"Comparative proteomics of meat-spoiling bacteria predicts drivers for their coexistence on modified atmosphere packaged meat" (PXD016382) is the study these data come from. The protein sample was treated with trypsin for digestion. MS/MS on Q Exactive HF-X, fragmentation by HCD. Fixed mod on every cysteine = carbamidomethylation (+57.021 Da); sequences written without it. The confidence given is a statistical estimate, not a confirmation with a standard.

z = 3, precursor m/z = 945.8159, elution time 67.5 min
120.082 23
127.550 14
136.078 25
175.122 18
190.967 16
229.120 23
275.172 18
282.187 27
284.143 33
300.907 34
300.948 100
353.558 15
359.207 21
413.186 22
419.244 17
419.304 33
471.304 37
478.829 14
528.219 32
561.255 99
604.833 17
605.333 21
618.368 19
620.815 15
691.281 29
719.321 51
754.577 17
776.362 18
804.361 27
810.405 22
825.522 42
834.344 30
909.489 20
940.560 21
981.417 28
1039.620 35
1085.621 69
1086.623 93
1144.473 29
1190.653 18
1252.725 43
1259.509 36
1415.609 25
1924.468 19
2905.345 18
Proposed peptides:
  ISVPINQVEEVIVGVDYFDGTPCER - good
Formula: C125H195N31O42S
Calculated monoisotopic mass: 2834.3797 Da
Mass error: +16.3 ppm
Explained intensity: 30%
Cleavages seen: 8 of 24
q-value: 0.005
Source protein: tRNA uridine(34) hydroxylase (ybfQ, A0A1D2JTH6)
Position in protein: 235-259
Organism: Brochothrix thermosphacta
Residues whose order the peaks leave open: I1-V13, G14-V15, G20-T21, P22-E24
Annotation:
m/z 175.122: y1
m/z 561.255: y4
m/z 719.321: y6
m/z 834.344: y7
m/z 981.417: y8
m/z 1144.473: y9
m/z 1259.509: y10
m/z 1415.609: y12
m/z 282.187: b3-H2O
m/z 1190.653: b11-H2O
m/z 120.082: imm. F
m/z 136.078: imm. Y